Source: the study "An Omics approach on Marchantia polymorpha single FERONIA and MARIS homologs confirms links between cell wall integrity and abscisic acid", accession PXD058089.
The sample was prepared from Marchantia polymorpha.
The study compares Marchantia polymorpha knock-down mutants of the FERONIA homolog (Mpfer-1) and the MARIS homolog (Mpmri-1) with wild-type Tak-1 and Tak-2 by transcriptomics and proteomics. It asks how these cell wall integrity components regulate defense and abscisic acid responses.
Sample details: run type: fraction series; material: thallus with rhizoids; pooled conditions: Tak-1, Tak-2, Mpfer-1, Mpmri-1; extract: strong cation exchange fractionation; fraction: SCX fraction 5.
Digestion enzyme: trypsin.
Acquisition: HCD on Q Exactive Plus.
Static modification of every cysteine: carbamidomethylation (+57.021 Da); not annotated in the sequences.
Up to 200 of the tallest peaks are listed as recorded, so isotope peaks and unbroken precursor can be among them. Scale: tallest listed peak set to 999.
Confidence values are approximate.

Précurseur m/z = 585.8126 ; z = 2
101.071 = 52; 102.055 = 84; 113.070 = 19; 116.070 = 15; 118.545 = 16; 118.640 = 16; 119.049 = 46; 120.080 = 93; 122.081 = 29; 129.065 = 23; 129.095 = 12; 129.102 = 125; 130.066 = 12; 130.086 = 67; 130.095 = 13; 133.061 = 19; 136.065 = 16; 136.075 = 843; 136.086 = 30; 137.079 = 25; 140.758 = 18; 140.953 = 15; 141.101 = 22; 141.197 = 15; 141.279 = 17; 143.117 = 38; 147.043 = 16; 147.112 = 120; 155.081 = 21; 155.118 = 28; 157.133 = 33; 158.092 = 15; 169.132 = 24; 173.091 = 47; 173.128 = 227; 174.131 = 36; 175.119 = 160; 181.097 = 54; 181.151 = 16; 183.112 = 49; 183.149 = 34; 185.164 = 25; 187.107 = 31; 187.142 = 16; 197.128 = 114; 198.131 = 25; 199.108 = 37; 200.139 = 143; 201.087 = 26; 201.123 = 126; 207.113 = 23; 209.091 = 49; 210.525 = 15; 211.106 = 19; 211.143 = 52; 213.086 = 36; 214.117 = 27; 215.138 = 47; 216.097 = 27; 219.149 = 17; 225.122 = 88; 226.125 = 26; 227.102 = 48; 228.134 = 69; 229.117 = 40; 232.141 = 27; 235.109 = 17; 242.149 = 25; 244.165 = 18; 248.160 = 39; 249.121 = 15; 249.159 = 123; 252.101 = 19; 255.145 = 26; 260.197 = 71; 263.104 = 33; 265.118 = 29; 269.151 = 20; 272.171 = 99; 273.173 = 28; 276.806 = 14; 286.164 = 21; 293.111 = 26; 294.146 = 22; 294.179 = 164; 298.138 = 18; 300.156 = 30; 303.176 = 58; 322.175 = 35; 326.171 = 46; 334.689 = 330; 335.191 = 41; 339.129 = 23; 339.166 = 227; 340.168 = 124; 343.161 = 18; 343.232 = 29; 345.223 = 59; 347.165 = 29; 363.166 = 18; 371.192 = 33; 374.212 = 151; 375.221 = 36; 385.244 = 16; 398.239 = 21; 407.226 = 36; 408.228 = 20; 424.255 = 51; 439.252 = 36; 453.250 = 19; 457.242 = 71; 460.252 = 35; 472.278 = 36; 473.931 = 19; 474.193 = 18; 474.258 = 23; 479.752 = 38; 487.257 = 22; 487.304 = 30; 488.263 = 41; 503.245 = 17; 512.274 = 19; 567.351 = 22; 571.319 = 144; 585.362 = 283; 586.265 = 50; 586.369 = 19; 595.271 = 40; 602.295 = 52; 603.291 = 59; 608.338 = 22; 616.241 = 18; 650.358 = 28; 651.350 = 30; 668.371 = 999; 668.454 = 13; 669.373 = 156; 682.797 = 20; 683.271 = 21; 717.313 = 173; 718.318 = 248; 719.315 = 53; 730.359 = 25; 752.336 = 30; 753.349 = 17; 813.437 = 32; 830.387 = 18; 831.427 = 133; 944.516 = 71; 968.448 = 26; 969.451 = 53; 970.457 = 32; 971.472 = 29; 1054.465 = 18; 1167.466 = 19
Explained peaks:
175.119 y1 +R
345.223 y3 +GL
571.319 y5 +PE
286.164 y5++
668.371 y6 +P
334.689 y6++
831.427 y7 +Y
944.516 y8 +L
227.102 b2 +EP
503.245 b4 +LY
158.092 y1-NH3
457.242 y4-NH3
650.358 y6-H2O
651.350 y6-NH3
326.171 y6-NH3++
209.091 b2-H2O
322.175 b3-H2O
102.055 a1
199.108 a2
183.149 PL-CO internal
211.143 PL internal
300.156 EGL internal
136.075 immonium Y
137.079 immonium Y 13C
335.191 y6++ 13C
669.373 y6 13C
Call: EPLYPPEGLR
Assignment confidence: 99%
PTMs: none | Matched intensity: 38% | Bonds covered: 6 of 9 | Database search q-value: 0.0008 | Measured neutral mass: 1169.611 Da